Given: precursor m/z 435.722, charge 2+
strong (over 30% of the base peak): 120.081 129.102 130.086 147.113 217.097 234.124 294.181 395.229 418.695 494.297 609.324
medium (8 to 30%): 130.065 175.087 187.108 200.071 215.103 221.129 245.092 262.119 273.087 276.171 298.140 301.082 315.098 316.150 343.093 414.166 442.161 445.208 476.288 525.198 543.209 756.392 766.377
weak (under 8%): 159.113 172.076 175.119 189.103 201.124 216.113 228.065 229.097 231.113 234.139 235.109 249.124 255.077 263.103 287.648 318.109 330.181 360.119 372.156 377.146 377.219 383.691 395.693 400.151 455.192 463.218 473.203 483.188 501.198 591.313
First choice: NFDVTFK
Confidence in the match: 99%
Theoretical neutral mass: 869.4283 Da
Intensity explained: 69%
Cleavages seen: 6 of 6
Residues the ladder does not order: none
Fragment annotation: 120.081 = immonium F, 129.102 = y1-H2O, 130.086 = y1-NH3, 147.113 = y1, 187.108 = DV-CO internal, 201.124 = VT internal, 215.103 = DV internal, 221.129 = TF-CO internal, 231.113 = TF-H2O internal, 234.124 = a2, 235.109 = FD-CO internal, 245.092 = b2-NH3, 249.124 = TF internal, 262.119 = b2, 263.103 = FD internal, 276.171 = y2-H2O, 294.181 = y2, 298.140 = DVT-H2O internal, 316.150 = DVT internal, 360.119 = b3-NH3, 377.146 = b3, 377.219 = y3-H2O, 395.229 = y3, 463.218 = FDVT internal, 476.288 = y4-H2O, 494.297 = y4, 591.313 = y5-H2O, 609.324 = y5, 756.392 = y6

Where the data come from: Proteins were subjected to digestion with trypsin. Spectra were recorded on Orbitrap Exploris 480 using HCD fragmentation.